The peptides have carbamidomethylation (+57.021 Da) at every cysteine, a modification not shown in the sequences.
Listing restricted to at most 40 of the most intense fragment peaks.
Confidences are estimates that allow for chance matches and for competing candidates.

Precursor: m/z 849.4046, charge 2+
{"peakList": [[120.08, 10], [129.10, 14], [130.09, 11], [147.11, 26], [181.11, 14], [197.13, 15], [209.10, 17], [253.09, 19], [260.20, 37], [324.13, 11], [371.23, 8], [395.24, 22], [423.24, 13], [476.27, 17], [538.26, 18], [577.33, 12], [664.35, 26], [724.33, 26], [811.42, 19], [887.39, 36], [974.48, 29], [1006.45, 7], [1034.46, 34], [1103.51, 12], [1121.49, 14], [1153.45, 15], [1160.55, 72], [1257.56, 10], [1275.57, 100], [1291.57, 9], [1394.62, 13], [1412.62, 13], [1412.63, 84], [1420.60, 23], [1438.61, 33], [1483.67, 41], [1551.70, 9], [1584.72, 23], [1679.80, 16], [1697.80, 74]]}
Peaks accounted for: 147.11 y1 +K, 260.20 y2 +I, 476.27 y4 +SE, 577.33 y5 +T, 664.35 y6 +S, 811.42 y7 +F, 974.48 y8 +Y, 1160.55 y10 +GE, 1275.57 y11 +D, 1412.63 y12 +H, 1483.67 y13 +A, 1584.72 y14 +T, 423.24 b4, 538.26 b5 +D, 724.33 b7 +GE, 887.39 b8 +Y, 1034.46 b9 +F, 1121.49 b10 +S, 1438.61 b13 +TSE, 1551.70 b14 +I, 129.10 y1-H2O, 130.09 y1-NH3, 371.23 y3-H2O, 1257.56 y11-H2O, 1394.62 y12-H2O, 197.13 b2-H2O, 1291.57 b12-H2O, 1420.60 b13-H2O, 395.24 a4, 1697.80 p, 181.11 int(AH-CO), 209.10 int(AH), 253.09 int(HD), 324.13 int(AHD), 120.08 immonium F
Putative peptide: LTAHDGEYFSTSEIK
Assignment confidence: very high
Mods: none
Molecular formula: C75H112N18O27
Monoisotopic mass: 1696.7944 Da
Precursor error: +0.1 ppm
Cleavages seen: 12 of 14
Species: Trichoplusia ni
Observed mass: 1696.795 Da
Order taken from the database: G6-E7, S12-E13

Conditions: The study's record names Spodoptera frugiperda and Trichoplusia ni. Experimental condition: strain: High Five; material: cells; extract: tryptic peptides, high pH reversed-phase prefractionated; method: MaxQuant Andromeda peak list, HCD FTMS. Digestion was done with trypsin. The software merged each recognised isotope cluster into one peak at charge 1.